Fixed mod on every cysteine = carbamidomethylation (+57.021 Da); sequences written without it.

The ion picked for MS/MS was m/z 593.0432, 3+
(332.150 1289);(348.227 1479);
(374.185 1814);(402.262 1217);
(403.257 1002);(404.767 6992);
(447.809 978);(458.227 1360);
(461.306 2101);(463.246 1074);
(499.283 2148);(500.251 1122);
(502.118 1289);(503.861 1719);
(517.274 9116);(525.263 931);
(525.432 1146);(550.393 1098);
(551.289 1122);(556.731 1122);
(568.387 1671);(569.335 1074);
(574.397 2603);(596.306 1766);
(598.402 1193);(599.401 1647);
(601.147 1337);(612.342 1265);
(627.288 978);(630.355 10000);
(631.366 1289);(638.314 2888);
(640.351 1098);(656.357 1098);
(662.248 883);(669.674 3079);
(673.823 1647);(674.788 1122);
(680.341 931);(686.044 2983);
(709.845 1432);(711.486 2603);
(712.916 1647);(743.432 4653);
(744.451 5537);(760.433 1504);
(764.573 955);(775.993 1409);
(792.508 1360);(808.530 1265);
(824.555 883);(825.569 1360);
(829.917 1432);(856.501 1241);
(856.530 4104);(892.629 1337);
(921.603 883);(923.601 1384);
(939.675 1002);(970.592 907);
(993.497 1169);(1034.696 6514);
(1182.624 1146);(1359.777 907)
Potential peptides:
  KVEKIPLIIILDNIR [fairly confident, 90%]
Bonds covered: 7 of 14
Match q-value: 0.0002
Order not shown by the fragments: K1-I5, D12-R15
Ion assignments: {"y5": 630.36, "y4": 517.27, "b7(2+)": 404.77, "b9": 1034.70, "y6": 743.43, "y7": 856.53, "b10(2+)": 574.40, "b8(2+)": 461.31, "b6(2+)": 348.23, "y5-H2O": 612.34, "b7": 808.53, "b5": 598.40, "y4-NH3": 500.25, "internal-PLIII": 550.39, "b8": 921.60}

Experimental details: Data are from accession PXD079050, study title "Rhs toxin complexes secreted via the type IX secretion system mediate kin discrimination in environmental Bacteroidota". The specimen is from Chryseobacterium nematophagum. Cleavage enzyme: trypsin. Measured on timsTOF HT.